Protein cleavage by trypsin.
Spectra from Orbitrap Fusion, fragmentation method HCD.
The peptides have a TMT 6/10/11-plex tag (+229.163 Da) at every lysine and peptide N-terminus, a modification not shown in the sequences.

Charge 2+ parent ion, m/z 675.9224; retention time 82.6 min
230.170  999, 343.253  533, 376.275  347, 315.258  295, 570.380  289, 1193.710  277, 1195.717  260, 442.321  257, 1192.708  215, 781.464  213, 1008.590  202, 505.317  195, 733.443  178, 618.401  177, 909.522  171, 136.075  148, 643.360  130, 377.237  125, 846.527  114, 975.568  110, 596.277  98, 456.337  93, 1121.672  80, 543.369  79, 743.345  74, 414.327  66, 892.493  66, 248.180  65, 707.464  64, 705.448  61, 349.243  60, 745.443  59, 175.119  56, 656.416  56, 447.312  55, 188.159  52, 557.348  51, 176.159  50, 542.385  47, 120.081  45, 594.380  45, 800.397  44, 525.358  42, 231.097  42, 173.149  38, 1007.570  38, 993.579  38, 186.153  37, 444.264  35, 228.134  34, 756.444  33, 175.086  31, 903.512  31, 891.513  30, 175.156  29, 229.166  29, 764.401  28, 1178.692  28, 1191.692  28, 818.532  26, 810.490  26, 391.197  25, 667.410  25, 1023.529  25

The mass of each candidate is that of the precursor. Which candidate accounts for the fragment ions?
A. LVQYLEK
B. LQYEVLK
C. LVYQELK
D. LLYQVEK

A, LVQYLEK. For the b and y ions, the match counts are 12 for A, 4 for B, 8 for C and 7 for D.

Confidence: near certain, 99%
Marked peaks:
230.170 cleaved tag
343.253 b1
376.275 y1
315.258 a1
570.380 b3
442.321 b2
781.464 y4
1008.590 y6
505.317 y2
733.443 b4
618.401 y3
909.522 y5
136.075 imm. Y
846.527 b5
975.568 b6
414.327 a2
892.493 y5-NH3
705.448 a4
542.385 a3
228.134 int VQ
891.513 y5-H2O
818.532 a5
391.197 int VQY
667.410 precursor-NH3²⁺
Likely interfering peptide: LGQDLFAK (2+, m/z 675.41): y2 447.312, y3 594.380, b4 643.360, y4 707.464, b5 756.444, b6 903.512, y7 1007.570